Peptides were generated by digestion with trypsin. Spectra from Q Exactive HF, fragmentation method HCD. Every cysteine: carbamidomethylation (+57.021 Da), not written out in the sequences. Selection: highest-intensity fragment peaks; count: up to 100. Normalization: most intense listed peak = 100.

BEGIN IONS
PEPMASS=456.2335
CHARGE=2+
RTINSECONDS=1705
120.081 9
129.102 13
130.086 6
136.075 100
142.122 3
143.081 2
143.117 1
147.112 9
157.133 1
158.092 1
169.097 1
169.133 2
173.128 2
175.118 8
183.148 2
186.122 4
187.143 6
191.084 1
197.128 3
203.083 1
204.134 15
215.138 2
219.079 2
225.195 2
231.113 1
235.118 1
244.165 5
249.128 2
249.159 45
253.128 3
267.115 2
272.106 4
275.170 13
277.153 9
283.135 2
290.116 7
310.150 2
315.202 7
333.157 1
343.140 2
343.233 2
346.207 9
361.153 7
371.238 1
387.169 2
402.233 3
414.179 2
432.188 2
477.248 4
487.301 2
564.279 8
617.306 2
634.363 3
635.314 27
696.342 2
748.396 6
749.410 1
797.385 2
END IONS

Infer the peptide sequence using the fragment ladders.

Precursor m/z 456.2335 at 2+ works out to 910.452 Da neutral mass.

y series, reading in from the C-terminus, initial value water plus a proton (19.018):
y1 147.112: +128.094 = K
y2 204.134: +57.022 = G
y3 275.170: +71.036 = A
y4 346.207: +71.037 = A
y5 477.248: +131.041 = M
y6 564.279: +87.031 = S
y7 635.314: +71.035 = A
y8 748.396: +113.082 = L/I
Gap from the last y ion to MH+: 163.06 = Y

With a calculated mass of 910.458 Da, YLASMAAGK is the matched peptide. The masses do not tell L from I, so that choice is not read from the ladders.

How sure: very strong, 99%
What each peak is: y1-18 129.102 | y1-17 130.086 | imm Y 136.075 | int(AA) 143.081 | y1 147.112 | y2-18 186.122 | int(SM-28) 191.084 | int(MA) 203.083 | y2 204.134 | int(SM) 219.079 | a2 249.159 | int(ASM-18) 272.106 | y3 275.170 | b2 277.153 | int(ASM) 290.116 | y4 346.207 | int(ASMA) 361.153 | y5 477.248 | y6 564.279 | y7-18 617.306 | y7 635.314 | y8 748.396